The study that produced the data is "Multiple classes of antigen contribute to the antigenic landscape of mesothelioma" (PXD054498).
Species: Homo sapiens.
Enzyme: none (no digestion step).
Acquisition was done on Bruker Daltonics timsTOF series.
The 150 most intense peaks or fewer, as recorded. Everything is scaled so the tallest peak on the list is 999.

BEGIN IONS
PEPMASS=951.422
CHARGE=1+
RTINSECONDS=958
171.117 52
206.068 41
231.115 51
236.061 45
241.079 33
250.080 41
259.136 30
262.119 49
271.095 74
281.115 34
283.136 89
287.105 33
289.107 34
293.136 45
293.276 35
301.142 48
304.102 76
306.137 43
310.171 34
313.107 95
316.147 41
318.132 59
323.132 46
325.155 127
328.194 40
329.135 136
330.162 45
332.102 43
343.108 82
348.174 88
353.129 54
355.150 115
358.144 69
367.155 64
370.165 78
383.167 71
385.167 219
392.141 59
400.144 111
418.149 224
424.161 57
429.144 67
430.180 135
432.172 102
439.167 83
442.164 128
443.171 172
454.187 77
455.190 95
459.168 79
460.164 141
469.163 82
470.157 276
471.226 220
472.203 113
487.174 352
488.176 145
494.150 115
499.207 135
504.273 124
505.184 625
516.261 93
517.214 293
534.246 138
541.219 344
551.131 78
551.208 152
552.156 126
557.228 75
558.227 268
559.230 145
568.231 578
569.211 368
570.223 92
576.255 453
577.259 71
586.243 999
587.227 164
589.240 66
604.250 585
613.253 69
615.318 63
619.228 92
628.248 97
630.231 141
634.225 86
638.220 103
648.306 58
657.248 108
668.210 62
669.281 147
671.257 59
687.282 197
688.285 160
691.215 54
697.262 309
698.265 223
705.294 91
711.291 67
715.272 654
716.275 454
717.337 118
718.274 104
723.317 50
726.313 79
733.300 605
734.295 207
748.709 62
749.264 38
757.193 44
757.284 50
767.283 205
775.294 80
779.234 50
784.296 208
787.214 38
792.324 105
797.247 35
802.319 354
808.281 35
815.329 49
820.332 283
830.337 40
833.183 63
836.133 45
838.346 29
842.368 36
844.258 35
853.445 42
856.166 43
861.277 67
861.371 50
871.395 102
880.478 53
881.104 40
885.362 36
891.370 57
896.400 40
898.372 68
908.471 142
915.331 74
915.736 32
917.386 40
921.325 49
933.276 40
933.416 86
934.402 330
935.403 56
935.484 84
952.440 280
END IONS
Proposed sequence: SESNSVESL, confident
PTMs: none
Calculated mass: 950.4193 Da
Intensity explained: 40%
Protein: Angio-associated migratory cell protein (AAMP, Q13685)
Precursor neutral mass: 950.415 Da
Order not fixed by the main ion series: S1-S3
Peaks accounted for: 283.136 -> internal NSV-H2O | 289.107 -> internal SNS | 301.142 -> internal NSV | 304.102 -> b3 | 316.147 -> internal SVE | 330.162 -> y3-H2O | 348.174 -> y3 | 400.144 -> b4-H2O | 418.149 -> b4 | 487.174 -> b5-H2O | 488.176 -> b5-H2O M+1 | 505.184 -> b5 | 516.261 -> y5-H2O | 576.255 -> a6 | 577.259 -> a6 M+1 | 586.243 -> b6-H2O | 587.227 -> b6-NH3 | 604.250 -> b6 | 648.306 -> y6 | 705.294 -> a7 | 715.272 -> b7-H2O | 716.275 -> b7-H2O M+1 | 717.337 -> y7-H2O | 733.300 -> b7 | 734.295 -> b7 M+1 | 792.324 -> a8 | 802.319 -> b8-H2O | 820.332 -> b8 | 933.416 -> prec-H2O | 934.402 -> prec-NH3 | 935.403 -> prec-NH3 M+1